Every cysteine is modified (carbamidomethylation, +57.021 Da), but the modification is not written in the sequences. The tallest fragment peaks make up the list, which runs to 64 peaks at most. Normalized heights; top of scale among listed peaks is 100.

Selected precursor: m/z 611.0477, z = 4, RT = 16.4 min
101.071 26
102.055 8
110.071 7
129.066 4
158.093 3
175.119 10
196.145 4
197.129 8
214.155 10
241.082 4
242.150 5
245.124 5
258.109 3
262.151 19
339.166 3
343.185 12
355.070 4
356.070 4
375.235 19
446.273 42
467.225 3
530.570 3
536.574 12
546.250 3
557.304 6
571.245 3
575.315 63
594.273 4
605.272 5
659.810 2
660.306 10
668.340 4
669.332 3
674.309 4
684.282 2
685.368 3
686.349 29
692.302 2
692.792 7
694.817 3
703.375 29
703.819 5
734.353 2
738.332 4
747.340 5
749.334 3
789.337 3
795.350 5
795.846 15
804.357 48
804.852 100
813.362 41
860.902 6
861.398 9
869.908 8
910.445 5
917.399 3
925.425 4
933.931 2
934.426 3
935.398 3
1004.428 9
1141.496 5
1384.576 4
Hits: {"QINEHSQDRVESSDIQEALSR": "fairly high"}
Modified residues: none; Chemical formula: C98H161N33O40; Calculated mass: 2440.1579 Da; Matched intensity: 81%; Bond coverage: 9 of 20; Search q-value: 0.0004; Taxon: Saccharomyces cerevisiae; Measured neutral mass: 2440.162 Da; Order not shown by the fragments: Q1-I2, N3-H5, S6-D14
Ion assignments:
* 175.119 = y_1 +R
* 262.151 = y_2 +S
* 375.235 = y_3 +L
* 446.273 = y_4 +A
* 575.315 = y_5 +E
* 703.375 = y_6 +Q
* 910.445 = y_16^2
* 242.150 = b_2 +QI
* 813.362 = b_14^2
* 869.908 = b_15^2 +I
* 933.931 = b_16^2 +Q
* 158.093 = y_1-NH3
* 245.124 = y_2-NH3
* 557.304 = y_5-H2O
* 685.368 = y_6-H2O
* 686.349 = y_6-NH3
* 343.185 = y_6-H2O^2
* 339.166 = b_3-NH3
* 467.225 = b_4-H2O
* 605.272 = b_5-NH3
* 692.302 = b_6-NH3
* 546.250 = b_9-NH3^2
* 659.810 = b_11-H2O^2
* 660.306 = b_11-NH3^2
* 703.819 = b_12-NH3^2
* 747.340 = b_13-NH3^2
* 804.357 = b_14-H2O^2
* 804.852 = b_14-NH3^2
* 860.902 = b_15-H2O^2
* 861.398 = b_15-NH3^2
* 925.425 = b_16-NH3^2
* 101.071 = a_1
* 214.155 = a_2
* 258.109 = internal QE
* 102.055 = imm. E
* 110.071 = imm. H
* 934.426 = b_16^2+i

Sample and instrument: The origin of the sample is Saccharomyces cerevisiae. Experimental condition: strain: W303 background; material: cell extract immunoprecipitate; time: mid S-phase; extract: IgG immunoprecipitation, gel lane cut into 40 slices. Digest: trypsin. Note that the instrument was Orbitrap Exploris 480.